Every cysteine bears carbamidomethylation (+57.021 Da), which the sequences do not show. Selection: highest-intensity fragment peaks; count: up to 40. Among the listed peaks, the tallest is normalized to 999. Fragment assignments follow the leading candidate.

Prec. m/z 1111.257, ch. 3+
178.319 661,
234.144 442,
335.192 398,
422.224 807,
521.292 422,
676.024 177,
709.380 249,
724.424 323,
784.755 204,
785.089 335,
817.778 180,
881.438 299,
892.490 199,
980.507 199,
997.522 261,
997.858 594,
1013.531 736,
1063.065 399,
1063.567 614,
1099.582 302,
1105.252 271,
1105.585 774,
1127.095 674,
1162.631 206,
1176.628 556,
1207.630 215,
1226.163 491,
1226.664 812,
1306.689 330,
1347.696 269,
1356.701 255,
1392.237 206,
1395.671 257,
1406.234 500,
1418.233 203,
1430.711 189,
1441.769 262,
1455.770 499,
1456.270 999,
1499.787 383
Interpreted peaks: 234.144: y2, 335.192: y3, 422.224: y4, 521.292: y5, 724.424: b12++, 881.438: y8, 980.507: y9, 997.522: y26+++, 997.858: y26+++ iso1, 1013.531: b17++, 1063.065: b18++, 1063.567: b18++ iso1, 1105.252: p-H2O+++, 1105.585: p-NH3+++, 1127.095: b19++, 1176.628: b20++, 1207.630: y11, 1226.163: b21++, 1226.664: b21++ iso1, 1347.696: b23-H2O++, 1356.701: b23++, 1406.234: b24++, 1455.770: b25++, 1456.270: b25++ iso1
Plausible peptides:
1. LIDRPIRPLFPEGFMNEVQVVCTVVSTSK [90%]
Bond coverage: 12 of 28 | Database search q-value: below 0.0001 | Precursor neutral mass: 3330.749 Da | Order not fixed by the main ion series: L1-D3, R4-E12, G13-E17, C22-T23, S28-K29

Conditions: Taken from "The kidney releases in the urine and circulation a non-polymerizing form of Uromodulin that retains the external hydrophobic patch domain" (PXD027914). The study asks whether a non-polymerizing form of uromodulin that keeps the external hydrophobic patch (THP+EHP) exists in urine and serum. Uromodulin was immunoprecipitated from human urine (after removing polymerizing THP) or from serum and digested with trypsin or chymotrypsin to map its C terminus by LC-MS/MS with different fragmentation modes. Protease: trypsin. The data were collected using HCD fragmentation.